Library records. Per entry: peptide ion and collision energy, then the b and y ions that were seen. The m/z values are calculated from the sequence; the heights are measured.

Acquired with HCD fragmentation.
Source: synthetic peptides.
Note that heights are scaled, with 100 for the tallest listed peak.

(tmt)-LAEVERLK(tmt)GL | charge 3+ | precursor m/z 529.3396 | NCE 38
(132.102, 6) [y(1)], (189.123, 14) [y(2)], (343.254, 30) [b(1)]
(408.287, 50) [y(5)^2+], (414.291, 26) [b(2)], (464.277, 26) [b(6)^2+]
(472.808, 3) [y(6)^2+], (520.819, 4) [b(7)^2+], (522.342, 73) [y(7)^2+]
(543.334, 100) [b(3)], (546.381, 52) [y(3)], (586.864, 7) [y(8)^2+]
(622.382, 54) [y(9)^2+], (642.402, 45) [b(4)], (659.465, 28) [y(4)]
(771.445, 22) [b(5)]

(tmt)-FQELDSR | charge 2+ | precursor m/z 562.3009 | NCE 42
(175.119, 13) [y(1)], (262.151, 100) [y(2)], (377.178, 2) [y(3)]
(377.239, 12) [b(1)], (490.262, 3) [y(4)], (505.297, 12) [b(2)]
(619.305, 1) [y(5)], (634.340, 19) [b(3)], (747.424, 5) [b(4)]
(862.451, 18) [b(5)]

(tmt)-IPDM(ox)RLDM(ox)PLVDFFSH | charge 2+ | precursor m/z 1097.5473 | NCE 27
(156.077, 39) [y(1)], (243.109, 36) [y(2)], (343.254, 100) [b(1)]
(390.177, 12) [y(3)], (537.246, 40) [y(4)], (555.334, 88) [b(3)]
(652.273, 21) [y(5)], (751.341, 6) [y(6)], (829.428, 33) [b(12)^2+]
(902.962, 9) [b(13)^2+], (926.424, 18) [y(15)^2+], (961.478, 16) [y(8)]
(976.497, 15) [b(14)^2+], (1020.013, 25) [b(15)^2+], (1086.582, 43) [b(7)]
(1108.513, 24) [y(9)], (1542.822, 9) [b(11)]

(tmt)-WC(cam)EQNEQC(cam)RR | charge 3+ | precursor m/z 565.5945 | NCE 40
(166.114, 4) [y(2)^2+], (175.119, 100) [y(1)], (246.129, 3) [y(3)^2+]
(310.158, 17) [y(4)^2+], (374.680, 7) [y(5)^2+], (416.250, 47) [b(1)]
(431.701, 5) [y(6)^2+], (491.251, 3) [y(3)], (495.730, 23) [y(7)^2+]
(560.252, 17) [y(8)^2+], (576.280, 81) [b(2)], (640.267, 24) [y(9)^2+]
(705.323, 57) [b(3)], (833.381, 23) [b(4)], (947.424, 12) [b(5)]
(1076.467, 9) [b(6)], (1204.525, 4) [b(7)]

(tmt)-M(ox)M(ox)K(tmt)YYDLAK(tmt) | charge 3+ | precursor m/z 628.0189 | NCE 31
(376.276, 19) [y(1)], (377.206, 6) [b(1)], (441.253, 5) [b(3)^2+]
(447.313, 23) [y(2)], (522.785, 10) [b(4)^2+], (524.241, 2) [b(2)]
(560.397, 100) [y(3)], (604.316, 14) [b(5)^2+], (661.830, 57) [b(6)^2+]
(675.424, 25) [y(4)], (679.908, 13) [y(7)^2+], (718.372, 6) [b(7)^2+]
(753.426, 13) [y(8)^2+], (838.487, 16) [y(5)], (1001.551, 8) [y(6)]
(1506.774, 1) [b(8)]

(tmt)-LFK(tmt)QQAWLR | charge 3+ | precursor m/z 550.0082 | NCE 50
(175.119, 100) [y(1)], (288.203, 12) [y(2)], (343.254, 53) [b(1)]
(424.294, 35) [b(3)^2+], (488.323, 31) [b(4)^2+], (490.323, 28) [b(2)]
(545.319, 12) [y(4)], (552.352, 25) [b(5)^2+], (579.851, 1) [y(7)^2+]
(587.871, 2) [b(6)^2+], (673.378, 7) [y(5)], (801.437, 8) [y(6)]
(975.639, 3) [b(4)], (1158.694, 1) [y(7)]

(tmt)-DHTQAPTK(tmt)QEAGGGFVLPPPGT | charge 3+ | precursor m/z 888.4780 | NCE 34
(120.066, 1) [y(1)], (177.087, 1) [y(2)], (274.140, 38) [y(3)]
(345.197, 39) [b(1)], (356.185, 4) [b(4)^2+], (371.193, 100) [y(4)]
(391.703, 6) [b(5)^2+], (468.245, 63) [y(5)], (482.256, 10) [b(2)]
(583.304, 8) [b(3)], (669.383, 6) [b(8)^2+], (711.362, 15) [b(4)]
(733.412, 5) [b(9)^2+], (782.399, 15) [b(5)], (797.933, 12) [b(10)^2+]
(833.452, 8) [b(11)^2+], (861.962, 2) [b(12)^2+], (890.473, 6) [b(13)^2+]
(918.984, 24) [b(14)^2+], (980.500, 2) [b(7)], (992.518, 23) [b(15)^2+]
(1042.052, 12) [b(16)^2+], (1098.594, 4) [b(17)^2+]

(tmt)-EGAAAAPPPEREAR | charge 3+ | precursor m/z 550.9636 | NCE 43
(175.119, 23) [y(1)], (246.156, 40) [y(2)], (266.154, 9) [y(4)^2+]
(359.213, 11) [b(1)], (375.199, 8) [y(3)], (379.201, 4) [y(6)^2+]
(416.234, 7) [b(2)], (427.728, 21) [y(7)^2+], (476.254, 32) [y(8)^2+]
(487.271, 29) [b(3)], (511.773, 5) [y(9)^2+], (531.300, 5) [y(4)]
(547.291, 2) [y(10)^2+], (558.308, 80) [b(4)], (582.810, 2) [y(11)^2+]
(618.328, 2) [y(12)^2+], (629.346, 100) [b(5)], (638.846, 6) [b(11)^2+]
(646.839, 8) [y(13)^2+], (700.383, 59) [b(6)], (703.367, 6) [b(12)^2+]
(738.886, 2) [b(13)^2+], (757.395, 9) [y(6)], (797.435, 1) [b(7)]
(854.448, 13) [y(7)], (951.501, 10) [y(8)], (1022.538, 1) [y(9)]
(1093.575, 1) [y(10)]

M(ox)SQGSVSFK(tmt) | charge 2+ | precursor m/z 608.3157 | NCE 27
(235.075, 15) [b(2)], (363.133, 27) [b(3)], (376.276, 31) [y(1)]
(420.155, 9) [b(4)], (491.282, 9) [y(7)^2+], (507.187, 5) [b(5)]
(523.344, 29) [y(2)], (534.798, 3) [y(8)^2+], (606.255, 5) [b(6)]
(610.376, 100) [y(3)], (693.287, 2) [b(7)], (709.445, 29) [y(4)]
(796.477, 16) [y(5)], (853.498, 43) [y(6)], (981.557, 6) [y(7)]
(1068.589, 2) [y(8)]